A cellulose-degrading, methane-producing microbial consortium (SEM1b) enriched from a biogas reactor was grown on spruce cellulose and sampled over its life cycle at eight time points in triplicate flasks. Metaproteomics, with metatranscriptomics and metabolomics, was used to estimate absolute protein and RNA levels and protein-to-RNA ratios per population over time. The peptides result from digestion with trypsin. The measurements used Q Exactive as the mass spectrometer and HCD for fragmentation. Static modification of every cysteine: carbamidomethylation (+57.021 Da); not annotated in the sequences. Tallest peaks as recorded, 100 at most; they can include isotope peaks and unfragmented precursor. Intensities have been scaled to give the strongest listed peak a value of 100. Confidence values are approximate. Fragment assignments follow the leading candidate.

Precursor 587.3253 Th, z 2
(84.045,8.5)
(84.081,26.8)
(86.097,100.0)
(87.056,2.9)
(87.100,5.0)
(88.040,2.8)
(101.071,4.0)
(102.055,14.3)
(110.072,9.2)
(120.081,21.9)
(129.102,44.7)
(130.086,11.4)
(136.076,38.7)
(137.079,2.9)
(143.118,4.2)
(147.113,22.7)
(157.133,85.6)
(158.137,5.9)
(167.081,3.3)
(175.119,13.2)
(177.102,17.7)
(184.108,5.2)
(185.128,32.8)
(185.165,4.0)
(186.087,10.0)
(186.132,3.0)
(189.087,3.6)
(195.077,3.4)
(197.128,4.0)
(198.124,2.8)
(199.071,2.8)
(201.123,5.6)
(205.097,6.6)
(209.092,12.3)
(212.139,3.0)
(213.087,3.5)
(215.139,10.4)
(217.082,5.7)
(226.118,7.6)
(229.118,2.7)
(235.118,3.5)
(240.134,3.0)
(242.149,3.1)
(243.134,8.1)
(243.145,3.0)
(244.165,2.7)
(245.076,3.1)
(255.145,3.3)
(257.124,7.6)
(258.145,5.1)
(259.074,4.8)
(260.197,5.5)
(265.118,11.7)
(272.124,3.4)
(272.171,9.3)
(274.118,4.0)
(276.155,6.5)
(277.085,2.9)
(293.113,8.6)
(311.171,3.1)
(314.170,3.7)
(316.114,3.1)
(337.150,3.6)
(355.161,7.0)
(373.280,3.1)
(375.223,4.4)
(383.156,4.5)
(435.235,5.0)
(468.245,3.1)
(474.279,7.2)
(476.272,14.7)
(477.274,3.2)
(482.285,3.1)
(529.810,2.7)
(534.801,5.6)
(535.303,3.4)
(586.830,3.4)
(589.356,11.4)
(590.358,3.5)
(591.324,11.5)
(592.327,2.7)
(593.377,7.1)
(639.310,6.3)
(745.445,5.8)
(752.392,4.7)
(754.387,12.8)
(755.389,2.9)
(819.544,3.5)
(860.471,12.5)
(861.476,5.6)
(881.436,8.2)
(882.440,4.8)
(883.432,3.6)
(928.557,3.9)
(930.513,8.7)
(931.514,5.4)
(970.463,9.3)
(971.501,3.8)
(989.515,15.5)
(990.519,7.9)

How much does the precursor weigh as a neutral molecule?
With 1.00728 as the proton mass, (m/z − 1.00728) × 2 = 1172.636 Da.

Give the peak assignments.
147.113 → y1
276.155 → y2
375.223 → y3
476.272 → y4
589.356 → y5
745.445 → y7
860.471 → y8
989.515 → y9
185.128 → b2
314.170 → b3
129.102 → y1-H2O
130.086 → y1-NH3
258.145 → y2-H2O
971.501 → y9-H2O
157.133 → a2
272.124 → internal DGV
84.045 → immonium E-H2O
84.081 → immonium K-NH3
86.097 → immonium L/I
88.040 → immonium D
102.055 → immonium E
87.100 → immonium L/I M+1
158.137 → a2 M+1
186.132 → b2 M+1
477.274 → y4 M+1
590.358 → y5 M+1
861.476 → y8 M+1
990.519 → y9 M+1

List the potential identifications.
ALEDGVITVEK
Estimated confidence: high